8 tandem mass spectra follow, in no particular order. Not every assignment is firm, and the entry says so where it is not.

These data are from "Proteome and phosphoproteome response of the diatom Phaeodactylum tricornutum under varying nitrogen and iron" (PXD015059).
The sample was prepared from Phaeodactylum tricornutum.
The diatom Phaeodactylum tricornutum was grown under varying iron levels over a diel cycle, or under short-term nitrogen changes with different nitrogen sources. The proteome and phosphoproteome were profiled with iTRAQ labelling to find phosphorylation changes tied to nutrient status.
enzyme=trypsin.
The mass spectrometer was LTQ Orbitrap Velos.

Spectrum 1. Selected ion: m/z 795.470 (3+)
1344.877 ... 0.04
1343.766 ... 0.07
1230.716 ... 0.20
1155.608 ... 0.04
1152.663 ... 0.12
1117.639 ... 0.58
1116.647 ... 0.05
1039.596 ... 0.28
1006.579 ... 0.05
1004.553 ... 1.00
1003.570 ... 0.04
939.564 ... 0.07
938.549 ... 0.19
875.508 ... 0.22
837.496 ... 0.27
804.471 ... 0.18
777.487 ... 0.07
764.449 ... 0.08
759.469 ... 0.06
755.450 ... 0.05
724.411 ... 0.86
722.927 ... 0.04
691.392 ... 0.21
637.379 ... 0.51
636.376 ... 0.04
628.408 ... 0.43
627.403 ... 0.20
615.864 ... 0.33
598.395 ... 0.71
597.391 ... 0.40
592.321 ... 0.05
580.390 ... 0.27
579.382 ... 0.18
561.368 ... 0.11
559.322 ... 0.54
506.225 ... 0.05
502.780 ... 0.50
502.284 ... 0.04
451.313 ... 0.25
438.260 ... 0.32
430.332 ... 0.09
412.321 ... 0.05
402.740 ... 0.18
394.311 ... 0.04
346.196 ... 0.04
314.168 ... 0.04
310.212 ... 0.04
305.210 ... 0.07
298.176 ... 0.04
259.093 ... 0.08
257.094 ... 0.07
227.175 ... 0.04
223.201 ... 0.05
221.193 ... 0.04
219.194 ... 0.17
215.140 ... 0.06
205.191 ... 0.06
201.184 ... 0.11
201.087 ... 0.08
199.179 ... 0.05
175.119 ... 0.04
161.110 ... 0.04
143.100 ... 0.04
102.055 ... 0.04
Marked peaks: 451.313 (y1+), 637.379 (y3+), 724.411 (y4+), 837.496 (y5+), 938.549 (y6+), 1039.596 (y7+), 1152.663 (y8+), 592.321 (b3+), 691.392 (b4+), 804.471 (b5+), 875.508 (b6+), 1004.553 (b7+), 1117.639 (b8+), 1230.716 (b9+), 199.179 (internal II-CO), 201.087 (internal AE), 215.140 (internal LT), 227.175 (internal II), 314.168 (internal LAE), 102.055 (immonium E), 305.210 (cleaved tag)
Plausible peptides:
* [iTRAQ8plex]-TGEVLAEIILTTISGEK[iTRAQ8plex] via the M+2 peak, 99%
Molecular formula: C92[13C]14H184N24[15N]2O34
Calculated mass: 2381.3879 Da
Protein: Uncharacterized protein (PTTT1_LOCUS18543, A0A8J9T1M9)
Position in protein: 120-136
Precursor neutral mass: 2383.388 Da (M+2 peak)

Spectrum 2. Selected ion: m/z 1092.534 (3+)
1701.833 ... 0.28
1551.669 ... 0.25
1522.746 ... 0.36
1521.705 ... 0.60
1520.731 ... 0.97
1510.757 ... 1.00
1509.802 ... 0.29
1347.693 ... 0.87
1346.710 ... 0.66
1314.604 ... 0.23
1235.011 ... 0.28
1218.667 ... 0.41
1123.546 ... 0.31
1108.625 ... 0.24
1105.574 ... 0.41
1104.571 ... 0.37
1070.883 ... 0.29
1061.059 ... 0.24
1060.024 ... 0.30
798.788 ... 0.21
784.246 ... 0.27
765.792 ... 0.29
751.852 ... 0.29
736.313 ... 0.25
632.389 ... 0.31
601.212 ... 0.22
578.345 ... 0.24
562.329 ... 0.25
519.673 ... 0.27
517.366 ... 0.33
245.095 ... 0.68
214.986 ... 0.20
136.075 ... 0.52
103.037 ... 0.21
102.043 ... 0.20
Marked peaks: 1123.546 (y10+), 1520.731 (y14+), 517.366 (b2+), 632.389 (b3+), 1105.574 (b7+), 1218.667 (b8+), 1347.693 (b9+), 1510.757 (b10+), 751.852 (y14-H2O++), 245.095 (internal PM[Oxidation]), 136.075 (immonium Y)
Plausible peptides:
* [iTRAQ8plex]-LVDN[Deamidated]TEQLEYPM[Oxidation]PQTATGQYDVEVGR via the M+1 peak, 50%
* [iTRAQ8plex]-LVDNTEQ[Deamidated]LEYPM[Oxidation]PQTATGQYDVEVGR via the M+1 peak, 35%
Protein: aspartate-semialdehyde dehydrogenase (PHATRDRAFT_10757, B7FUX7)
Position in protein: 272-297
Precursor neutral mass: 3274.580 Da (M+1 peak)

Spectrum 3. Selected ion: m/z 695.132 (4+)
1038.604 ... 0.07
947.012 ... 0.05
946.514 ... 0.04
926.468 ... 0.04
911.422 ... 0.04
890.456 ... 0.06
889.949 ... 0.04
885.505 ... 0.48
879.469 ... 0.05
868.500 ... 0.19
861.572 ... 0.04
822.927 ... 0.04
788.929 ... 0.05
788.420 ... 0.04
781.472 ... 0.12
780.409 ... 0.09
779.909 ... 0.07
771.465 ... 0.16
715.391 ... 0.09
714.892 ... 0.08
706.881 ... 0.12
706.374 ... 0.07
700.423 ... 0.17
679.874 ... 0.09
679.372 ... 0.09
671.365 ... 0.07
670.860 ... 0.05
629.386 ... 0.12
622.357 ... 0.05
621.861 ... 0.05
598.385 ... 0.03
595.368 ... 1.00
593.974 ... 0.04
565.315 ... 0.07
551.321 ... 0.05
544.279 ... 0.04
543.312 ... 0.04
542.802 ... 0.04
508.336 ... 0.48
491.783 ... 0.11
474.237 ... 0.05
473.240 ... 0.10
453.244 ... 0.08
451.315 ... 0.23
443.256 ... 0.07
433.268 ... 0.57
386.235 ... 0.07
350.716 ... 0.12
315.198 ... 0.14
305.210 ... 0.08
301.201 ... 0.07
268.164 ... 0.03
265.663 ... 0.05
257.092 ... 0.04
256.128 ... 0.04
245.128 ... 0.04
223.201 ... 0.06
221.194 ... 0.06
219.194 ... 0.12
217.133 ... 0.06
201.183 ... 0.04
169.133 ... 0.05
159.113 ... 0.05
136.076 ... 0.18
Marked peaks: 451.315 (y1+), 508.336 (y2+), 595.368 (y3+), 781.472 (y5+), 868.500 (y6+), 1038.604 (y8+), 433.268 (b1+), 629.386 (b3+), 700.423 (b4+), 771.465 (b5+), 885.505 (b6+), 217.133 (internal PF-CO), 245.128 (internal PF), 268.164 (internal PVA), 453.244 (internal PVAAN), 473.240 (internal PFLD), 136.076 (immonium Y), 305.210 (cleaved tag)
Plausible peptides:
* [iTRAQ8plex]-QPVAANPFLDAFYGLSSVSGK[iTRAQ8plex] via the M+1 peak, 99%
Molecular formula: C114[13C]14H198N30[15N]2O36
Calculated mass: 2775.5057 Da
Protein: Uncharacterized protein (PTTT1_LOCUS4402, A0A8J9SEB6)
Position in protein: 54-74
Precursor neutral mass: 2776.499 Da (M+1 peak)

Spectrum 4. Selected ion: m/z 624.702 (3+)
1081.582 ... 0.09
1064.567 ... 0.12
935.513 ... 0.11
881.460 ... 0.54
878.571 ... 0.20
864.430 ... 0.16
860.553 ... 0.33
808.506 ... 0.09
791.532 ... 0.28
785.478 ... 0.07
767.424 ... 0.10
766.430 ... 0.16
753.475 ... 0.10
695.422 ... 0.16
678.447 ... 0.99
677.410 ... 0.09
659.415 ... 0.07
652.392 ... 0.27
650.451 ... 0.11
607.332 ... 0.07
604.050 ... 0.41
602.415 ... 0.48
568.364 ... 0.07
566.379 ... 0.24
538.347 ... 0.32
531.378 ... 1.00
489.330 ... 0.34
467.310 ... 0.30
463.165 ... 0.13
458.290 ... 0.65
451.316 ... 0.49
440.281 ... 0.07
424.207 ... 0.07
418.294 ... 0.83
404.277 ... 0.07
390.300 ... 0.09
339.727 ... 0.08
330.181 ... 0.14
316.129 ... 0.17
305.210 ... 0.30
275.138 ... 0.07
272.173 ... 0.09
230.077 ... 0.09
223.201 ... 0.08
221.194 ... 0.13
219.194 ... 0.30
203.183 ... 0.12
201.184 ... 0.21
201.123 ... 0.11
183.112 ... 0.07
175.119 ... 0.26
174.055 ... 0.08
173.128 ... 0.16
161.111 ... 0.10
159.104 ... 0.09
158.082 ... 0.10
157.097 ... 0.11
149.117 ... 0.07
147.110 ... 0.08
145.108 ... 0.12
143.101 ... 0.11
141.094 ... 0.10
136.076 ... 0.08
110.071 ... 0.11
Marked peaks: 451.316 (y1+), 538.347 (y2+), 652.392 (y3+), 766.430 (y4+), 881.460 (y5+), 1081.582 (y7+), 418.294 (b1+), 531.378 (b2+), 678.447 (b3+), 791.532 (b4+), 878.571 (b5+), 864.430 (y5-NH3+), 860.553 (b5-H2O+), 390.300 (a1+), 650.451 (a3+), 173.128 (internal IS-CO), 183.112 (internal IS-H2O), 201.123 (internal IS), 230.077 (internal N[Deamidated]N), 305.210 (cleaved tag)
Plausible peptides:
* [iTRAQ8plex]-ILFISIN[Deamidated]NNSK[iTRAQ8plex], 65%
* [iTRAQ8plex]-ILFISINN[Deamidated]NSK[iTRAQ8plex], 35%
The doubt is over which residue is modified.
Protein: Clathrin heavy chain (CHC, B7G4Y3)
Position in protein: 1227-1237
Precursor neutral mass: 1871.084 Da

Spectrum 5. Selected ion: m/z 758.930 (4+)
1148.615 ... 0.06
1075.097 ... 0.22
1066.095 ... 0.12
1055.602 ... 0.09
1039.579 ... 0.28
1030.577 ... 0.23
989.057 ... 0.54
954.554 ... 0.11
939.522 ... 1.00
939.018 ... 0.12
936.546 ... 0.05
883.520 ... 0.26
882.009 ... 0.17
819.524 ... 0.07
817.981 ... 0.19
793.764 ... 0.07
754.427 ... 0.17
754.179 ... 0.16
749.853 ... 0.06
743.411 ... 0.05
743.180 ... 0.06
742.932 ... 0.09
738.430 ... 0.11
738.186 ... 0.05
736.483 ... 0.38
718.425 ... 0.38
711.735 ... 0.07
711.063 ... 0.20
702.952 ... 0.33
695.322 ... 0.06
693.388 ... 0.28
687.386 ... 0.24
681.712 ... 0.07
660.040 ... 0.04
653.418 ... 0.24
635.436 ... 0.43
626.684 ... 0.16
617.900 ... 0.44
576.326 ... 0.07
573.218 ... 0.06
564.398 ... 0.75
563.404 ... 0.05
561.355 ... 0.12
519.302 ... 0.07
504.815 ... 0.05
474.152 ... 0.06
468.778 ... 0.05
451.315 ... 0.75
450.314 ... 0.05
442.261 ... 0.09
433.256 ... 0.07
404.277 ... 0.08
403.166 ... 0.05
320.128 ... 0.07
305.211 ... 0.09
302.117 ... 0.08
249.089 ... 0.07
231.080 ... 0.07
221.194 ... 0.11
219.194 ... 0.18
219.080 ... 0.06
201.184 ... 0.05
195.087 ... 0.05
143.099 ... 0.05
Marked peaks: 451.315 (y1+), 564.398 (y2+), 635.436 (y3+), 736.483 (y4+), 883.520 (y5+), 442.261 (y5++), 954.554 (y6+), 1055.602 (y7+), 404.277 (b1+), 576.326 (b3+), 504.815 (b4++), 561.355 (b5++), 617.900 (b6++), 653.418 (b7++), 702.952 (b8++), 817.981 (b10++), 882.009 (b11++), 939.522 (b12++), 989.057 (b13++), 1039.579 (b14++), 1075.097 (b15++), 1148.615 (b16++), 819.524 (y5-CH4SO+), 433.256 (y5-H2O++), 936.546 (y6-H2O+), 468.778 (y6-H2O++), 519.302 (y7-H2O++), 1030.577 (b14-H2O++), 1066.095 (b15-H2O++), 754.179 (precursor-H2O++++), 754.427 (precursor-NH3++++), 219.080 (internal AM[Oxidation]), 231.080 (internal M[Oxidation]T-H2O), 249.089 (internal M[Oxidation]T), 302.117 (internal TAM[Oxidation]-H2O), 320.128 (internal TAM[Oxidation]), 305.211 (cleaved tag)
Plausible peptides:
* [iTRAQ8plex]-VGDK[iTRAQ8plex]LIAVDDQDVTAM[Oxidation]TAIK[iTRAQ8plex] via the M+1 peak, 99%
Molecular formula: C111[13C]21H227N32[15N]3O42S
Calculated mass: 3030.7039 Da
Protein: PDZ domain-containing protein (PHATRDRAFT_47657, B7G4F8)
Position in protein: 537-556
Precursor neutral mass: 3031.691 Da (M+1 peak)

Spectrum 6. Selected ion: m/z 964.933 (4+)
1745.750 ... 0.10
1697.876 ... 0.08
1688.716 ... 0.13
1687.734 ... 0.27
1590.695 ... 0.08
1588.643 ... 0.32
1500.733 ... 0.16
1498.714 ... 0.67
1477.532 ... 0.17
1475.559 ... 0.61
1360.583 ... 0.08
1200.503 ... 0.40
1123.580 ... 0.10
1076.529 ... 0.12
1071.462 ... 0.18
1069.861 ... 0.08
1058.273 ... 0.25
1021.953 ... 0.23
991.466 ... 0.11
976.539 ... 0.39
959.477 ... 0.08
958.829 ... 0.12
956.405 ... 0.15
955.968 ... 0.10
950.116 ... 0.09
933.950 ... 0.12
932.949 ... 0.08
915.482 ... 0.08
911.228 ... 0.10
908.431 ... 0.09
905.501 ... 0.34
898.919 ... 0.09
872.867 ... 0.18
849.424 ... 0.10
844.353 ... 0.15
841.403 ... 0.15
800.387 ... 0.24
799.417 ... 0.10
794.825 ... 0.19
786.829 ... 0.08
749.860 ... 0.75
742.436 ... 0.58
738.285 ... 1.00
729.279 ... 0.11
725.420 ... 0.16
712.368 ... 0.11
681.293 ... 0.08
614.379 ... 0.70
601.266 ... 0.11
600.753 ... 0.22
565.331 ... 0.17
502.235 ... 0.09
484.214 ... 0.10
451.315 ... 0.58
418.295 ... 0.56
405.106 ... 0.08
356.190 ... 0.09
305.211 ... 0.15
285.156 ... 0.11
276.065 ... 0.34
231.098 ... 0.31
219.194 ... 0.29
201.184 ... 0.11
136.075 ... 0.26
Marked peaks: 451.315 (y1+), 614.379 (y2+), 742.436 (y3+), 905.501 (y4+), 976.539 (y5+), 1123.580 (y6+), 1498.714 (y9+), 749.860 (y9++), 800.387 (y10++), 418.295 (b1+), 712.368 (b3+), 841.403 (b4+), 1071.462 (b6+), 1200.503 (b7+), 1475.559 (b9+), 1588.643 (b10+), 898.919 (y13-H2O++), 991.466 (y15-H2O++), 276.065 (internal C[Carbamidomethyl]D), 285.156 (internal GIN), 356.190 (internal GINA), 405.106 (internal DEC[Carbamidomethyl]), 136.075 (immonium Y), 305.211 (cleaved tag)
Plausible peptides:
* [iTRAQ8plex]-IM[Dioxidation]MEDDEC[Carbamidomethyl]DLVGINAGSATPDYM[Oxidation]AYQYK[iTRAQ8plex], 45%
* [iTRAQ8plex]-IMM[Dioxidation]EDDEC[Carbamidomethyl]DLVGINAGSATPDYM[Oxidation]AYQYK[iTRAQ8plex], 40%
The doubt is over which residue is modified.
Protein: Glyceraldehyde-3-phosphate dehydrogenase (GapC1, Q9M7R4)
Position in protein: 59-86
Precursor neutral mass: 3855.703 Da

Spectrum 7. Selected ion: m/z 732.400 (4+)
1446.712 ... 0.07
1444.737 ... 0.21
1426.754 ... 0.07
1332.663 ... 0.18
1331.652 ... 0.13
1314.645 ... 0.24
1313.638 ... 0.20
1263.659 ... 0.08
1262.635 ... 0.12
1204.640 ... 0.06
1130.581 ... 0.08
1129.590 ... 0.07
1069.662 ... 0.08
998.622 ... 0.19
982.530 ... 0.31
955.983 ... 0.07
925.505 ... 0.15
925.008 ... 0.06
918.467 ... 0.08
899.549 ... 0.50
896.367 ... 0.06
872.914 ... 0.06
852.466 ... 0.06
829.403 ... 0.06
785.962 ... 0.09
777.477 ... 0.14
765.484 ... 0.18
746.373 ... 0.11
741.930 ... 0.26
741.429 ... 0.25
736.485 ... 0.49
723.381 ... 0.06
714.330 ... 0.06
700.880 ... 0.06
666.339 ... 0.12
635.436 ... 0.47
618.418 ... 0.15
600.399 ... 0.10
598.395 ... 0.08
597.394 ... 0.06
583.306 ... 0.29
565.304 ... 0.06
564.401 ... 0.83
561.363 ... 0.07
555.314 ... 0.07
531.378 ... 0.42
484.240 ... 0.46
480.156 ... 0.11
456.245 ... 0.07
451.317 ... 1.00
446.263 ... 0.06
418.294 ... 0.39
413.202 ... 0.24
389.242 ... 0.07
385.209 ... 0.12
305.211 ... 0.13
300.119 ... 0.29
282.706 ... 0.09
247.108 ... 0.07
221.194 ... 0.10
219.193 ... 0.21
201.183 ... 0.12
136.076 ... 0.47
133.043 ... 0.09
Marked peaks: 451.317 (y1+), 564.401 (y2+), 282.706 (y2++), 635.436 (y3+), 736.485 (y4+), 899.549 (y5+), 998.622 (y6+), 1069.662 (y7+), 741.429 (y11++), 418.294 (b1+), 531.378 (b2+), 618.418 (b3+), 765.484 (b4+), 925.505 (b5+), 982.530 (b6+), 1129.590 (b7+), 1331.652 (b9+), 1444.737 (b10+), 600.399 (b3-H2O+), 1313.638 (b9-H2O+), 1426.754 (b10-H2O+), 300.119 (internal PSD), 385.209 (internal SIPS), 413.202 (internal DSIP), 480.156 (internal C[Carbamidomethyl]GFD), 484.240 (internal PSDLA), 583.306 (internal PSDLAV), 133.043 (immonium C(cam)), 136.076 (immonium Y), 305.211 (cleaved tag), 741.930 (y11++ iso1), 1314.645 (b9-H2O+ iso1), 1332.663 (b9+ iso1)
Plausible peptides:
* [iTRAQ8plex]-IISFC[Carbamidomethyl]GFDSIPSDLAVYTAIK[iTRAQ8plex] via the M+1 peak, 99%
Molecular formula: C121[13C]14H213N29[15N]2O38S
Calculated mass: 2924.5819 Da
Protein: Saccharopine dehydrogenase NADP binding domain-containing protein (PHATRDRAFT_41409, B7GE54)
Position in protein: 1183-1203
Precursor neutral mass: 2925.571 Da (M+1 peak)

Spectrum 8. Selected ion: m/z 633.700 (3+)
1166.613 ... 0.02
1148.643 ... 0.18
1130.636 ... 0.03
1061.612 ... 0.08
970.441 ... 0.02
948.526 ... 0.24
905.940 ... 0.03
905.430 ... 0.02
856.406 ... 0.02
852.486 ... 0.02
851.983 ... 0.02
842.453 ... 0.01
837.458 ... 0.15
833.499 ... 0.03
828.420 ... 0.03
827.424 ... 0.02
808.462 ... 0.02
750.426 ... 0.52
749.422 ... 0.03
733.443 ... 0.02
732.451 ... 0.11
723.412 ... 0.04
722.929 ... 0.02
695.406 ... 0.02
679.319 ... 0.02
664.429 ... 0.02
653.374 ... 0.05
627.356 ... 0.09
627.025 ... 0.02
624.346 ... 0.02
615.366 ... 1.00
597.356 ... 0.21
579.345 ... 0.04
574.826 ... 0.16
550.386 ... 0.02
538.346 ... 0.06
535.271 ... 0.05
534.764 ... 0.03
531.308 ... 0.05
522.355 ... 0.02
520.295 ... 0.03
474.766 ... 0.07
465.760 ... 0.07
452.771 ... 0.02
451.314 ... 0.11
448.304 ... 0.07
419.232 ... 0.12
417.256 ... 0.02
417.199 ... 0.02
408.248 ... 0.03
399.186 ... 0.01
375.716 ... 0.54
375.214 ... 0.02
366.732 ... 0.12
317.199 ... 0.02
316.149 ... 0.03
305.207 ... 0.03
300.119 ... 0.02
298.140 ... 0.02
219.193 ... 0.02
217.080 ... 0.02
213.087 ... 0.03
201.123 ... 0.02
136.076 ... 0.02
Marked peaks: 451.314 (y1+), 538.346 (y2+), 653.374 (y3+), 750.426 (y4+), 375.716 (y4++), 837.458 (y5+), 419.232 (y5++), 1166.613 (y8+), 520.295 (b2+), 732.451 (b4+), 833.499 (b5+), 948.526 (b6+), 1061.612 (b7+), 1148.643 (b8+), 1130.636 (b8-H2O+), 627.356 (precursor-H2O+++), 201.123 (internal VT), 213.087 (internal PD), 217.080 (internal TD), 298.140 (internal VTD-H2O), 300.119 (internal SPD), 316.149 (internal VTD), 417.199 (internal TDLS)
Plausible peptides:
* [iTRAQ8plex]-NTLVTDLSPDSK[iTRAQ8plex] via the M+1 peak, 99%
Molecular formula: C68[13C]14H140N20[15N]2O28
Calculated mass: 1897.0618 Da
Protein: Band 7 domain-containing protein (PTTT1_LOCUS55582, A0A8J9XDT1)
Position in protein: 152-163
Precursor neutral mass: 1898.078 Da (M+1 peak)